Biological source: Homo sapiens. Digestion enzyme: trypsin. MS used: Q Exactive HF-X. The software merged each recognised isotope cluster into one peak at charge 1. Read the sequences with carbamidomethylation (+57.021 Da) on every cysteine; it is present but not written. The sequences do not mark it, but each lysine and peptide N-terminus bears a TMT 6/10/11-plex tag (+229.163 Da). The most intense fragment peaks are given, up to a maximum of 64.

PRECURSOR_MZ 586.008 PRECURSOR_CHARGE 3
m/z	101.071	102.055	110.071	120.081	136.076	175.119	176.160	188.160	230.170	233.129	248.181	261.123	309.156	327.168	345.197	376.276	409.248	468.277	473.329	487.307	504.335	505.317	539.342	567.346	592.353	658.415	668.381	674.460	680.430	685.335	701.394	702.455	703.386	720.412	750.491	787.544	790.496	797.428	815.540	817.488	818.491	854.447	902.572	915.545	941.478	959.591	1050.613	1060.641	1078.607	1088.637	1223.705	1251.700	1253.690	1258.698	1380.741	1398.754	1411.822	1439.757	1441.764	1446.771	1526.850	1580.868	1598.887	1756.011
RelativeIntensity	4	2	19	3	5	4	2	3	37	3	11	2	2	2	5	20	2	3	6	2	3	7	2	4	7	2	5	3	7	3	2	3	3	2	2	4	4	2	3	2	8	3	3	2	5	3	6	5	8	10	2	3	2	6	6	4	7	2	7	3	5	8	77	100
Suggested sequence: DKLSGEYEK
Conf.: confident, 99%
Bond coverage: 8 of 8; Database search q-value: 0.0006; Measured neutral mass: 1755.002 Da
Identified fragments: {"imm(E)": 102.055, "imm(Y)": 136.076, "cleaved tag": 230.170, "b1": 345.197, "y1": 376.276, "y2-18": 487.307, "y2": 505.317, "y3": 668.381, "a2": 674.460, "b2": 702.455, "a3": 787.544, "y4": 797.428, "b3": 815.540, "y5": 854.447, "b4": 902.572, "y6": 941.478, "b5": 959.591, "a6": 1060.641, "b6": 1088.637, "a7": 1223.705, "b7": 1251.700, "b8": 1380.741, "y8": 1411.822, "precursor": 1756.011}